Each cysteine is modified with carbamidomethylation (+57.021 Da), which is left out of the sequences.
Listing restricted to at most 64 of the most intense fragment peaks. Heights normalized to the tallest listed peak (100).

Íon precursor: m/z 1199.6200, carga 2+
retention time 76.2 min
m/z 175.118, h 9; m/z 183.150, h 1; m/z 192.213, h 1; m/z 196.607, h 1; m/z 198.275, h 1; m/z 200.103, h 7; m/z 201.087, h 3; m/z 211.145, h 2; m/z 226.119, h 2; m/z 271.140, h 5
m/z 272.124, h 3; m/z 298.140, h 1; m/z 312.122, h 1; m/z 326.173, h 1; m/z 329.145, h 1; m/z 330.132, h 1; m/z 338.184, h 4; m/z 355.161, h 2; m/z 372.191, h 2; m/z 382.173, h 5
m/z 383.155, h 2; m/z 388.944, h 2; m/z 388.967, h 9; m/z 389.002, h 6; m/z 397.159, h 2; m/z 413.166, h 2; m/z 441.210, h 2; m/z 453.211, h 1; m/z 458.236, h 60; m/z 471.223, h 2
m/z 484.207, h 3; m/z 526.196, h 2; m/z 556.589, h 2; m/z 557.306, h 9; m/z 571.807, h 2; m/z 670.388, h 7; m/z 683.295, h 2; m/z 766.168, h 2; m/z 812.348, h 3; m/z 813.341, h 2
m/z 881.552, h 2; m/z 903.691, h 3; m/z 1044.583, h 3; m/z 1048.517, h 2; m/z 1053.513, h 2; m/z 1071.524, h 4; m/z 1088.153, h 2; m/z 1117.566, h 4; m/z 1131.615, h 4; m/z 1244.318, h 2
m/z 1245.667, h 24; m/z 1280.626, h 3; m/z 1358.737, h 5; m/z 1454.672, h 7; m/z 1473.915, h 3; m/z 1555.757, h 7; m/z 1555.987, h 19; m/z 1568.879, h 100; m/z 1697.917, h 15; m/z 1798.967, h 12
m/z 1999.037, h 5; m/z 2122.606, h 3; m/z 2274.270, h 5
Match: EAAQAETEPLINSFNLLVPADR
Estimated probability: 0.99
PTMs: none; Calculated mass: 2397.2176 Da; Error: +3.3 ppm; Intensity explained: 71%; Bonds covered: 15 of 21; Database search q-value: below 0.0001
Assignments:
  175.12 y1+
  183.15 int PL-CO
  200.10 int AQ
  201.09 b2+
  211.15 int PL
  271.14 int AAQ
  272.12 b3+
  329.15 int QAE
  382.17 b4-H2O+
  383.16 b4-NH3+
  441.21 y4-NH3+
  453.21 b5-H2O+
  458.24 y4+
  471.22 b5+
  557.31 y5+
  670.39 y6+
  683.30 b7-H2O+
  812.35 b8-H2O+
  1044.58 y9+
  1131.62 y10+
  1245.67 y11+
  1358.74 y12+
  1568.88 y14+
  1697.92 y15+
  1798.97 y16+
  1999.04 y18+

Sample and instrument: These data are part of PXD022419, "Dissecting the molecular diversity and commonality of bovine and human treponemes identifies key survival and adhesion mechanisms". The sample: organism: Treponema phagedenis; material: cell pellet. Protease used: trypsin. MS instrument: Q Exactive.